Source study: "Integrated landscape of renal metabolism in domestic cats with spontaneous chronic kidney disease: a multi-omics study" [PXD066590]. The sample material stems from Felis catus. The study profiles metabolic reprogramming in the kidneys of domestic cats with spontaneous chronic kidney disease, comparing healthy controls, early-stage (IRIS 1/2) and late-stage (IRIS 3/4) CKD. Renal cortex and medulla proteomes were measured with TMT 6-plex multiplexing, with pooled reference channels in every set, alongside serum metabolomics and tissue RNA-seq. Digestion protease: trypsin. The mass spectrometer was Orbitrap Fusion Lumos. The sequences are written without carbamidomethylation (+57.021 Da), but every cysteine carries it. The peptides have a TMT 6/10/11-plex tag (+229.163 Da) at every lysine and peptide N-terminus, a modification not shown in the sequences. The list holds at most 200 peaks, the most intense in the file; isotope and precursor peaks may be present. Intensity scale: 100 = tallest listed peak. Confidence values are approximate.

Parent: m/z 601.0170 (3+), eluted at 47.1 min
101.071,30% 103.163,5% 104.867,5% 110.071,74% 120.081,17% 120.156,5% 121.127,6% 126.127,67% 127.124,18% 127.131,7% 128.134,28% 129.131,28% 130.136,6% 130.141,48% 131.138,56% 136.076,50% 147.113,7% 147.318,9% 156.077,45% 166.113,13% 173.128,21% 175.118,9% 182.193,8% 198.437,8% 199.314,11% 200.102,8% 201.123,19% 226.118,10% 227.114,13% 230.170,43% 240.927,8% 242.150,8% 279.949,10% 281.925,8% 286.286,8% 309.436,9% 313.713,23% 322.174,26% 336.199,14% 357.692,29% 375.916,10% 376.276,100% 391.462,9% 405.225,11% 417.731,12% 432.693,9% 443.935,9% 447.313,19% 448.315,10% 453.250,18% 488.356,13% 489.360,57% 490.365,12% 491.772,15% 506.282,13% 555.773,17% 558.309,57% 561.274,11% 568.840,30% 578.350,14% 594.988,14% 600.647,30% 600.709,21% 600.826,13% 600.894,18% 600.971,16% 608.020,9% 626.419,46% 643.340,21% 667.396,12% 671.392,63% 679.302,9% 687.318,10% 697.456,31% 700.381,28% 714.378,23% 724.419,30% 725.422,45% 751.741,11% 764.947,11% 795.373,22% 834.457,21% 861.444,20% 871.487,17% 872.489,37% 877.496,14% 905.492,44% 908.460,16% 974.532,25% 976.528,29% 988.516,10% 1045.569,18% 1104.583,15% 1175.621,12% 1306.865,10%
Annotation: 376.276 (y1 +K), 489.360 (y2 +L), 626.419 (y3 +H), 313.713 (y3++), 697.456 (y4 +A), 558.309 (b3 +EAQ), 671.392 (b4 +L), 834.457 (b5 +Y), 905.492 (b6 +A), 976.528 (b7 +A), 1104.583 (b8 +Q), 1175.621 (b9 +A), 877.496 (a6), 101.071 (imm(Q)), 110.071 (imm(H)), 136.076 (imm(Y)), 230.170 (intact tag), 126.127 (tag reporter), 127.124 (tag reporter), 127.131 (tag reporter), 128.134 (tag reporter), 129.131 (tag reporter), 130.136 (tag reporter), 130.141 (tag reporter), 131.138 (tag reporter), 490.365 (y2 13C)
Peptide call: EAQLYAAQAHLK
P(correct): 0.99
Modified residues: only the fixed ones
Chemical formula: C76[13C]8H135N19[15N]2O22
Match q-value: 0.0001
Protein match: Nuclear autoantigenic sperm protein (NASP, A0ABI8A0V1)
Protein's organism: Felis catus
Precursor neutral mass: 1800.029 Da
Order not fixed by the main ion series: E1-Q3